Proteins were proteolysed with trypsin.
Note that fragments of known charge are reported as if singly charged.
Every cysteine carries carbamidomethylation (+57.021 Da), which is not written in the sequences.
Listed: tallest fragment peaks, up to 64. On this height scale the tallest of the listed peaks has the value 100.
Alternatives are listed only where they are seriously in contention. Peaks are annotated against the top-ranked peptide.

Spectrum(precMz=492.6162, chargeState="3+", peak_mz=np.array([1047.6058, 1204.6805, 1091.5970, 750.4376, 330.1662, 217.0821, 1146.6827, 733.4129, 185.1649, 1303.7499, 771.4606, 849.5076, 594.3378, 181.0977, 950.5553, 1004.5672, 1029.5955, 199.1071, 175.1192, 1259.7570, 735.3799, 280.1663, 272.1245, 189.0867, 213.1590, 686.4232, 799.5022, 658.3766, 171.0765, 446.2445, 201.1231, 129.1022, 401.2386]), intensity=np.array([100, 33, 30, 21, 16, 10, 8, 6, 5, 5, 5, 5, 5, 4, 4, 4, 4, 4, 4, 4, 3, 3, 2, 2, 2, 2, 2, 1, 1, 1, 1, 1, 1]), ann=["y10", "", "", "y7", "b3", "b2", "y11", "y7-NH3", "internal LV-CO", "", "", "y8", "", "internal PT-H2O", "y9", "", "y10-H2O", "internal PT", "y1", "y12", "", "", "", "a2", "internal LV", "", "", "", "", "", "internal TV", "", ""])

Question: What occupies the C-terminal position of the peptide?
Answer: Arginine, i.e. R.

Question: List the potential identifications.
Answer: TDLVPTVPAPRPGR
Match probability: 0.99
Could also be: none